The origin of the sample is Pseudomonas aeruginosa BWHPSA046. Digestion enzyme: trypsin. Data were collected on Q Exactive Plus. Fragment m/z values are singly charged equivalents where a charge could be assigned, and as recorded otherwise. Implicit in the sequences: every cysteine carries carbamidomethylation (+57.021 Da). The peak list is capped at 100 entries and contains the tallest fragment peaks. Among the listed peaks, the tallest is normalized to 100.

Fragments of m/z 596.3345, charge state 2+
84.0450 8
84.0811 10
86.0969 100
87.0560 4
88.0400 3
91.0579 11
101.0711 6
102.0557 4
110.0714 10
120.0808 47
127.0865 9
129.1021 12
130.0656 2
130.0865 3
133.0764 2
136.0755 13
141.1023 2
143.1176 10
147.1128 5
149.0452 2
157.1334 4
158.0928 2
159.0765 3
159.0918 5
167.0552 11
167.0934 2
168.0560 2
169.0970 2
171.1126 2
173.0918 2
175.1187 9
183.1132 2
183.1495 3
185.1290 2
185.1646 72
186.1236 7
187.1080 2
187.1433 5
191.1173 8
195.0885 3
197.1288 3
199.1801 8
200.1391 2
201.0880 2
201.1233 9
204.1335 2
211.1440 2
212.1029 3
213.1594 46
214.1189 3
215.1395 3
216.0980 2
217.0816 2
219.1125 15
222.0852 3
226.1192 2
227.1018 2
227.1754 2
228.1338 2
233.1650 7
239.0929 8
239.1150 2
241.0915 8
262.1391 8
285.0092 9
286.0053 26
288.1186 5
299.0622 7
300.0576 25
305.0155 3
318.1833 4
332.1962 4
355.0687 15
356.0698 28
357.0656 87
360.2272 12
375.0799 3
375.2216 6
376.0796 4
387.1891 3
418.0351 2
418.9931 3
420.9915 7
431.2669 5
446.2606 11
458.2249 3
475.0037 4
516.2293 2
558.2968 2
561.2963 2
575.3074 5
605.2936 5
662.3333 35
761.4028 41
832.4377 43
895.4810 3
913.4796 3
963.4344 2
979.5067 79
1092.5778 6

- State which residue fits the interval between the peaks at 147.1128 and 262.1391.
  The match is aspartate (D): gap 115.0263, residue mass 115.0269.

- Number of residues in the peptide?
  Residues: 11.

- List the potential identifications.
  1. VLFAVSEAIDK, probability 99%

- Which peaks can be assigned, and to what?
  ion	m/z
Imm-E-18	84.0450
Imm-K-17	84.0811
Imm-L/I	86.0969
Imm-D	88.0400
Imm-E	102.0557
Imm-F	120.0808
y1-18	129.1021
y1-17	130.0865
int(AV-28)	143.1176
y1	147.1128
int(AI-28)	157.1334
int(VS-18)	169.0970
int(AV)	171.1126
int(EA-28)	173.0918
int(AI)	185.1290
a2	185.1646
int(VS)	187.1080
int(FA-28)	191.1173
int(EA)	201.0880
b2	213.1594
int(SE)	217.0816
int(FA)	219.1125
y2	262.1391
int(SEA)	288.1186
int(FAV)	318.1833
int(LFA)	332.1962
b3	360.2272
y3	375.2216
int(AVSE)	387.1891
b4	431.2669
y4	446.2606
y5	575.3074
y6	662.3333
y7	761.4028
y8	832.4377
y9	979.5067

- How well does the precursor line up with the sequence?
  The error is -0.2 ppm relative to the theoretical m/z of 596.3346.